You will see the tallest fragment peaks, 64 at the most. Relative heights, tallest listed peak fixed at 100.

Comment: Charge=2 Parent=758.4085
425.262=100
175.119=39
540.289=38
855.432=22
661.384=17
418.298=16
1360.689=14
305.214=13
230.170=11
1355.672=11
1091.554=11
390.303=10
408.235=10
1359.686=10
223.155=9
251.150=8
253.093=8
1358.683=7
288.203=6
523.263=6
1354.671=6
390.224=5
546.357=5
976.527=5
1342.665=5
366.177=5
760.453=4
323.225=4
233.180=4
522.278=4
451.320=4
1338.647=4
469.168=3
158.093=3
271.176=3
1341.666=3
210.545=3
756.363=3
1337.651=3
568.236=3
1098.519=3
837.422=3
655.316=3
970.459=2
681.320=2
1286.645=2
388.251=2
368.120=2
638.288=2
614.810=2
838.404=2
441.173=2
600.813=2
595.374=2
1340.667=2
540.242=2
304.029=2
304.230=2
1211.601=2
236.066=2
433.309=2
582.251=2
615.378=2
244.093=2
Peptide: [+304.2071]-LQDVTDDHIR
ID confidence: 99%
Elemental formula: C58[13C]7H107N17[15N]2O22
Precursor error: +0.7 ppm
Intensity explained: 74%
Bond coverage: 9 of 9
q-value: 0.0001
Precursor neutral mass: 1514.802 Da
Stretches of unproven order: none
Fragment annotation: {"158.093": "y1-NH3", "175.119": "y1", "223.155": "int. HI-CO", "244.093": "int. QD", "251.150": "int. HI", "253.093": "int. DH", "271.176": "y2-NH3", "288.203": "y2", "305.214": "whole tag", "366.177": "int. DHI", "368.120": "int. DDH", "390.303": "a1", "408.235": "y3-NH3", "418.298": "b1", "425.262": "y3", "469.168": "int. TDDH", "522.278": "y4-H2O", "523.263": "y4-NH3", "540.289": "y4", "546.357": "b2", "614.810": "b8++", "638.288": "y5-NH3", "655.316": "y5", "661.384": "b3", "756.363": "y6", "760.453": "b4", "837.422": "y7-H2O", "838.404": "y7-NH3", "855.432": "y7", "970.459": "y8", "976.527": "b6", "1091.554": "b7", "1098.519": "y9"}

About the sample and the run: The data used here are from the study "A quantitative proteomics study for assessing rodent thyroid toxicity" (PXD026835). organism=Rattus norvegicus. Recorded for this sample: strain: Wistar (RjHan:WI), male; material: liver; fraction: 2. The digesting enzyme was trypsin. The peptide ions were fragmented by HCD; the mass spectrometer was Q Exactive HF.